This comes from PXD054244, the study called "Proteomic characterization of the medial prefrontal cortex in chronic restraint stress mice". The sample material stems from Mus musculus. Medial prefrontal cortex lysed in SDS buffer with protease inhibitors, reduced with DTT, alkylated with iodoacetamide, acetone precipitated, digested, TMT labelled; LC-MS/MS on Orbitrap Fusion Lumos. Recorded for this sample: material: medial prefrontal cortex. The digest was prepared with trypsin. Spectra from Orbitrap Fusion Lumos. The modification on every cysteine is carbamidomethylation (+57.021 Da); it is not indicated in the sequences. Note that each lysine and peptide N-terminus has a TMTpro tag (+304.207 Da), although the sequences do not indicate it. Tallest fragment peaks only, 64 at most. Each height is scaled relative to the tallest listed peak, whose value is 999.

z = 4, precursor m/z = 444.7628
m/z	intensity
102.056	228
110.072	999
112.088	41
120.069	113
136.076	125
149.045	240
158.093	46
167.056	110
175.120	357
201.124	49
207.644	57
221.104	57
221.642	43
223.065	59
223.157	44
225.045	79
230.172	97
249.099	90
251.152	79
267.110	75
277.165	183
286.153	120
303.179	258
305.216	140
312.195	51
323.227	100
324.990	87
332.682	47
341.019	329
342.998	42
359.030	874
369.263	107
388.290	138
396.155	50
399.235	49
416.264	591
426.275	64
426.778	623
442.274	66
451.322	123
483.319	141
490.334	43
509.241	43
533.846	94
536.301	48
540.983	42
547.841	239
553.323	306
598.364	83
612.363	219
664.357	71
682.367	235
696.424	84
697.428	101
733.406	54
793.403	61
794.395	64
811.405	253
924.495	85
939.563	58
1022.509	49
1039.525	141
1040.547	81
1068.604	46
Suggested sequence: KDIEEHLQR (high, 99%)
Formula: C65[13C]14H132N18[15N]4O23; Precursor error: +1.9 ppm; Intensity explained: 62%; Cleavages seen: 8 of 8; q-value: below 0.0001; From protein: E3 ubiquitin-protein ligase CHIP (Stub1, Q9WUD1); Protein positions: 256-264; Measured neutral mass: 1775.022 Da; Stretches of unproven order: none
Identified fragments:
immonium E 102.056
immonium H 110.072
immonium R-NH3 112.088
y1-NH3+ 158.093
y1+ 175.120
int(HL-CO) 223.157
int(EH-H2O) 249.099
int(HL) 251.152
int(EH) 267.110
y4++ 277.165
y2-NH3+ 286.153
y2+ 303.179
cleaved tag 305.216
y5-H2O++ 332.682
b1++ 369.263
int(EEH) 396.155
y3-NH3+ 399.235
y3+ 416.264
b2++ 426.778
b3++ 483.319
int(IEEH) 509.241
y4-NH3+ 536.301
b4++ 547.841
y4+ 553.323
b5++ 612.363
y5-H2O+ 664.357
y5+ 682.367
y6-H2O+ 793.403
y6+ 811.405
y7+ 924.495
y8+ 1039.525